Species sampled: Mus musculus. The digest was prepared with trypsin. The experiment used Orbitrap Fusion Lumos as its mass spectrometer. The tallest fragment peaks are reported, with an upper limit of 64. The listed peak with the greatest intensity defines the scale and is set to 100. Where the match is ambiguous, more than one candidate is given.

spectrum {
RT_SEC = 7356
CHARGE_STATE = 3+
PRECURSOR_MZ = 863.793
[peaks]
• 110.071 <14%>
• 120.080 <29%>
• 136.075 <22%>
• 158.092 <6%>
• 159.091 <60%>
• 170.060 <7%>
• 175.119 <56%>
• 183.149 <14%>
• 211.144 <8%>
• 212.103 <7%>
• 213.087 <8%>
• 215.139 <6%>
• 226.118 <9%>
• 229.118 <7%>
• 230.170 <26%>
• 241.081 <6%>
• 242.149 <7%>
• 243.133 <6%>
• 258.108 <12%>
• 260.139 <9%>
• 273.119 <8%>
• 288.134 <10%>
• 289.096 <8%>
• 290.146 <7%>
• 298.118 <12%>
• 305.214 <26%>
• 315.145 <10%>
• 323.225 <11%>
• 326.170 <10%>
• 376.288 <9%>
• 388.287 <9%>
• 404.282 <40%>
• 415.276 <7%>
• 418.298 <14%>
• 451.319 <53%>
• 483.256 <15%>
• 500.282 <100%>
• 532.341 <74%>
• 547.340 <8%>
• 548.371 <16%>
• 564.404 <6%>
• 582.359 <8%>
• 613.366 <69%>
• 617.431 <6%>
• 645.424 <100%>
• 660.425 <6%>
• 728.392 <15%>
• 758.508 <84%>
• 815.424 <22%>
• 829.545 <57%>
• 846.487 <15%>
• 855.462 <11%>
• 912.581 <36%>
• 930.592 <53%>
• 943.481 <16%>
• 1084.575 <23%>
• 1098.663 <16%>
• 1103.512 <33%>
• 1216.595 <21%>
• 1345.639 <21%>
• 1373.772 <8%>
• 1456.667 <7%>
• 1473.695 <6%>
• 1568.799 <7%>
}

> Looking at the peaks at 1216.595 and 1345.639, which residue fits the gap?
They sit 129.044 apart, and that matches glutamate (E) (residue mass 129.043).

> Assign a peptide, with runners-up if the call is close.
- [TMTpro]-VQLLATWQELC[Carbamidomethyl]QSDLPLDR, probability 99%

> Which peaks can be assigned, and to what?
500.282 = y4, 645.424 = b3, 758.508 = b4, 532.341 = b2, 613.366 = y5, 159.091 = imm W, 829.545 = b5, 175.119 = y1, 930.592 = b6, 404.282 = b1, 912.581 = b6-H2O, 1103.512 = y9, 305.214 = cleaved tag, 815.424 = y7, 1345.639 = y11, 1216.595 = y10, 943.481 = y8, 1098.663 = b7-H2O, 728.392 = y6, 483.256 = y4-NH3, 183.149 = int. LP-CO, 258.108 = int. QE, 315.145 = int. WQ, 326.170 = int. DLP, 288.134 = int. TW, 260.139 = int. TW-CO, 376.288 = a1, 273.119 = y2-NH3, 289.096 = int. C[Carbamidomethyl]Q, 211.144 = int. LP, 1373.772 = b9, 229.118 = int. DL, 290.146 = y2, 242.149 = int. QL, 1456.667 = y12-NH3, 243.133 = int. EL, 158.092 = y1-NH3, 617.431 = a3, 1473.695 = y12, 215.139 = int. EL-CO

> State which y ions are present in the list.
y1, y2, y4, y5, y6, y7, y8, y9, y10, y11 and y12.